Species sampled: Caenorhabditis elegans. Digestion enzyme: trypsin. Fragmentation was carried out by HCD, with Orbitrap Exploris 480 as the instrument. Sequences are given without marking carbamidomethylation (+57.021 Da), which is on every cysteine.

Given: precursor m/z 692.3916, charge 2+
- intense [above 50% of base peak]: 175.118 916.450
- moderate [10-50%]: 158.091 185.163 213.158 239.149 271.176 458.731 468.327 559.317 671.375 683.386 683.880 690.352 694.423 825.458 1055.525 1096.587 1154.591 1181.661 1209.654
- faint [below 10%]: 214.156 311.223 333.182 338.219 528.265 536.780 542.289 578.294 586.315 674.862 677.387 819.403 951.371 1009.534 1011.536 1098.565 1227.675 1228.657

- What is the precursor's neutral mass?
  With 1.00728 as the proton mass, (m/z − 1.00728) × 2 = 1382.769 Da.

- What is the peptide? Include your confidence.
  LVVRPEMPSSLR
Match confidence: very strong, 99%

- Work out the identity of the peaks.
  {"175.118": "y1", "559.317": "y5", "690.352": "y6", "819.403": "y7", "916.450": "y8", "458.731": "y8^2+", "536.780": "y9^2+", "586.315": "y10^2+", "213.158": "b2", "468.327": "b4", "694.423": "b6", "825.458": "b7", "1009.534": "b9", "1096.587": "b10", "1209.654": "b11", "158.091": "y1-17", "271.176": "y2-17", "542.289": "y5-17", "1055.525": "y9-17", "528.265": "y9-17^2+", "1154.591": "y10-17", "677.387": "b6-17", "185.163": "a2", "1181.661": "a11", "683.386": "prec-18^2+", "683.880": "prec-17^2+"}

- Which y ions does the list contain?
  y1, y5, y6, y7, y8, y9 and y10.

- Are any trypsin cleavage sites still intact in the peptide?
  None were missed.

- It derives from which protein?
  Vitellogenin-1 (vit-1, P55155), residues 1134 to 1145; it is shared, with other genes numbering 1.